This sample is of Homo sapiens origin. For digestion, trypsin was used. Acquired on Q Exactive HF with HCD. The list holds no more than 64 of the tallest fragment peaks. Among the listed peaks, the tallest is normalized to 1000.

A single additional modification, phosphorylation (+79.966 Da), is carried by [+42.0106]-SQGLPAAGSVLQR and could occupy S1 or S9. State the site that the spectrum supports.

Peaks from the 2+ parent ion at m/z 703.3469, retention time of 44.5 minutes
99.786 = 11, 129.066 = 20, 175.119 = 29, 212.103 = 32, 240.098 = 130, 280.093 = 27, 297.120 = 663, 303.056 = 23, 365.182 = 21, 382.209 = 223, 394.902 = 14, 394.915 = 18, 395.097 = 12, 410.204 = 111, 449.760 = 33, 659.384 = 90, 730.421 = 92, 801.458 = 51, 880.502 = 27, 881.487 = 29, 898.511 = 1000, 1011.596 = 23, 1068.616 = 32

Judged by y6 at 659.384, y7 at 730.421 and y9 at 898.511, the fit is to S1 and not to S9. Result: site S1, [+42.0106]-S[+79.9663]QGLPAAGSVLQR.

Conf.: 99%
Peak annotations:
- 175.12: y1
- 659.38: y6
- 730.42: y7
- 801.46: y8
- 898.51: y9
- 449.76: y9^2
- 1011.60: y10
- 1068.62: y11
- 395.10: b3
- 880.50: y9-18
- 881.49: y9-17
- 240.10: b2-98
- 297.12: b3-98
- 410.20: b4-98
- 129.07: int AG